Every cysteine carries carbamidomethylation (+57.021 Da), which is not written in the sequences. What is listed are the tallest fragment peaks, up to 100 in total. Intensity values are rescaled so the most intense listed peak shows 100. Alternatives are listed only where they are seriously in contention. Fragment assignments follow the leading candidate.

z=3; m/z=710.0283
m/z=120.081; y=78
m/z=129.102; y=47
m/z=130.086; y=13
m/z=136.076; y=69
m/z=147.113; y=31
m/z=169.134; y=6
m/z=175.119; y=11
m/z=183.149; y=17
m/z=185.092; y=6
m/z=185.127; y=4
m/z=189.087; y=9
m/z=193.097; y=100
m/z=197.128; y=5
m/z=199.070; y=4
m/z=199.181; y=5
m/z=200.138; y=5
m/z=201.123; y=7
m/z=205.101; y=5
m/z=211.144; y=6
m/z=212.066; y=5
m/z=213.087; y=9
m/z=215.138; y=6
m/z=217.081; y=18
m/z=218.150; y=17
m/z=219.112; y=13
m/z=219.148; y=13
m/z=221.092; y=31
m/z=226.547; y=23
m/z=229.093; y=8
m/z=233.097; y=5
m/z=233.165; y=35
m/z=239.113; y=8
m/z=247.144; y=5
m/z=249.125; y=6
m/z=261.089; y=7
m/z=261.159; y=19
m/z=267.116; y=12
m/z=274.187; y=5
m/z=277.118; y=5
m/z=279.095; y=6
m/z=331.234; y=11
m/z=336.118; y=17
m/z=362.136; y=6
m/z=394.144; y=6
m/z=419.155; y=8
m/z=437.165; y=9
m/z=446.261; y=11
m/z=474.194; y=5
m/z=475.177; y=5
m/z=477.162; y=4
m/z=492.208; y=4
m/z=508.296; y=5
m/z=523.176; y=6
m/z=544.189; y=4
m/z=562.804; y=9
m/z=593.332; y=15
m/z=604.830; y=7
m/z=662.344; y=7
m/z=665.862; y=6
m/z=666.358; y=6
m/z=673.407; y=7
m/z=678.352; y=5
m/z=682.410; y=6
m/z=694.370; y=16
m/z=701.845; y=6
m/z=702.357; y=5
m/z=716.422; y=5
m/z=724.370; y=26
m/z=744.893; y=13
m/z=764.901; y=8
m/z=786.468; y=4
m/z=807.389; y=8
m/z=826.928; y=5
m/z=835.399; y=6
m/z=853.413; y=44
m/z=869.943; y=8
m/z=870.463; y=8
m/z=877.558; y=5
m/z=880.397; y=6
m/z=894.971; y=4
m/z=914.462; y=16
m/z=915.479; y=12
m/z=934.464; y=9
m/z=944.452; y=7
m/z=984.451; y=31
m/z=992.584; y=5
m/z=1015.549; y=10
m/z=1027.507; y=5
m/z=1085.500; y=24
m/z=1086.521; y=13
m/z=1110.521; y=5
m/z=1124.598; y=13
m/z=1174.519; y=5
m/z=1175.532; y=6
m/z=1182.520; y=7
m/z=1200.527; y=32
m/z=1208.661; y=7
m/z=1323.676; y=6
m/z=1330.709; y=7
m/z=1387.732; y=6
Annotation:
  147.113 y1
  1015.549 y8
  1330.709 y11
  665.862 y11^2
  1387.732 y12
  694.370 y12^2
  744.893 y13^2
  869.943 y15^2
  934.464 y16^2
  261.159 b2
  129.102 y1-18
  130.086 y1-17
  233.165 a2
  120.081 imm. F
  136.076 imm. Y
  666.358 y11^2 iso1
Peptide: LFESYTGPFANEIRENIK (confidence 90%)
Chemical formula: C97H146N24O30 | Calculated mass: 2127.0637 Da | Error: -0.3 ppm | Matched intensity: 30% | Backbone bonds with an ion: 7 of 17 | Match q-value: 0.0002 | From protein: Hydro-lyase, Fe-S type, tartrate/fumarate subfamily (Ferpe_0624, H9UB60) | Residues: 31-48 | Neutral mass: 2127.063 Da

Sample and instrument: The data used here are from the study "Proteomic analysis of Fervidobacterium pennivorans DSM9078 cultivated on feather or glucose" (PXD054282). The sample was obtained from Fervidobacterium pennivorans DSM 9078. Proteins were digested with trypsin. Instrument: Orbitrap Exploris 480.